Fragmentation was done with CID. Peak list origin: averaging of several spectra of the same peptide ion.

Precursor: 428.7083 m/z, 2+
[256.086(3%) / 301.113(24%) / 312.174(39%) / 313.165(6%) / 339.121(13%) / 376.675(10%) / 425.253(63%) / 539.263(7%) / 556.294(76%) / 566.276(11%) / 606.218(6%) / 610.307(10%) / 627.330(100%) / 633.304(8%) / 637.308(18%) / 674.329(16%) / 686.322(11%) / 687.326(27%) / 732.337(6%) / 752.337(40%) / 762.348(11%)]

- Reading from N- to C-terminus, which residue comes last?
  It is arginine (R).

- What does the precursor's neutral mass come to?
  That works out to 855.402 Da: (m/z − 1.00728) × 2.

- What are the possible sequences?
  * DNAMLHR (secure, 99%)

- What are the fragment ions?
    301.113 b3+
  312.174 y2+
  425.253 y3+
  539.263 y4-NH3+
  556.294 y4+
  610.307 y5-NH3+
  627.330 y5+

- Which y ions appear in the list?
  y2, y3, y4 and y5.

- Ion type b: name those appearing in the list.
  b3.

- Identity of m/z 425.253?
  The ion at m/z 425.253 is y3+, corresponding to the last 3 residues (LHR), charge 1+.

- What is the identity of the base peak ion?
  Ion y5+ is the peak at m/z 627.330: the last 5 residues (AMLHR), charge 1+.